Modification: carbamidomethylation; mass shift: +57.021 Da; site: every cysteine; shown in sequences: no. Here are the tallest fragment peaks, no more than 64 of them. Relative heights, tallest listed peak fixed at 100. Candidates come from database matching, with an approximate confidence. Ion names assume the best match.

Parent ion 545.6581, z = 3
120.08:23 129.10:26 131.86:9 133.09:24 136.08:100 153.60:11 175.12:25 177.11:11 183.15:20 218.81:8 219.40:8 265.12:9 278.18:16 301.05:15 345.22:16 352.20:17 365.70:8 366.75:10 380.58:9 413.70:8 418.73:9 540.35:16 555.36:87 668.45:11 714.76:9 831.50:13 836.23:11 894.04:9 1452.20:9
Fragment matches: 175.12 [y1], 345.22 [y3], 555.36 [y5], 278.18 [y5^2], 668.45 [y6], 831.50 [y7], 540.35 [b6], 177.11 [b4-17^2], 265.12 [internal YT], 136.08 [immonium Y]
What it could be:
1) KVAAGIYTYLPLGLR, probability 90%
Theoretical neutral mass: 1633.9556 Da
Error: -1.9 ppm
Source protein: Proline--tRNA ligase (proS, A0A0K2GAC6)
Residues: 34-48
Residues whose order the peaks leave open: K1-I6, Y7-T8, P11-L12, G13-L14

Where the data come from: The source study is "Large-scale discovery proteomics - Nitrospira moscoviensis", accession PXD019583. The sample comes from Nitrospira moscoviensis. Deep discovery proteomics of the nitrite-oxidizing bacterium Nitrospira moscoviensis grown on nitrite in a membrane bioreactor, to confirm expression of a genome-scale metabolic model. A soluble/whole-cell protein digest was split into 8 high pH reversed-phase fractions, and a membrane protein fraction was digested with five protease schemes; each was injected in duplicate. Recorded for this sample: run type: fraction series; strain: M-1; genome: NZ_CP011801.1; material: cells; medium: NOB mineral salts medium with nitrite; setting: membrane bioreactor, steady state; extract: soluble protein fraction, high pH reversed-phase fractionated; fraction: high pH fraction 7. Proteins were proteolysed with trypsin. The instrument was Q Exactive.